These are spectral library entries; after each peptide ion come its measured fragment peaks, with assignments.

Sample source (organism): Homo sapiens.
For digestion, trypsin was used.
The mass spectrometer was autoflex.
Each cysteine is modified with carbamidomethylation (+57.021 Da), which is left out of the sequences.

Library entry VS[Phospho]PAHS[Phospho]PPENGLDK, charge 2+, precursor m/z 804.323
376.172   0.01
432.245   0.07 y4
472.187   0.01
474.247   0.02 b5-H3PO4
543.264   0.07
546.284   0.01 y5
547.268   0.03
561.275   0.01
570.175   0.01
572.214   0.02 b5
587.243   0.01 y10++
622.305   0.01 y12-H3PO4++
622.804   0.01 y12-H3PO4++ iso1
641.240   0.09 b6-H3PO4
647.226   0.01
649.769   0.01
663.278   0.02
670.817   0.01
671.295   0.13 y12++
671.791   0.20 y12++ iso1
672.310   0.01
691.792   0.02
699.251   0.02
705.793   0.01 y13-H3PO4++
706.304   0.02
706.350   0.11
706.841   0.12
711.296   0.01
715.350   0.04
715.852   0.04
716.339   0.01
719.800   0.11
720.292   0.14
739.221   0.02 b6
740.224   0.02
746.816   0.03
746.834   0.03
747.327   0.06
755.285   0.01
755.312   0.02
755.339   0.62 parent-H3PO4++
755.777   0.01
755.834   1.00 parent-H3PO4++ iso1
756.314   0.04
756.777   0.02
764.338   0.01
764.364   0.01
765.354   0.01
773.366   0.01
795.820   0.01 parent-NH3++
796.314   0.03
796.805   0.01
806.807   0.02
869.434   0.13 y8
870.423   0.15
881.373   0.01
1037.414   0.02
1038.430   0.01
1174.492   0.02
Confidence in the match: very strong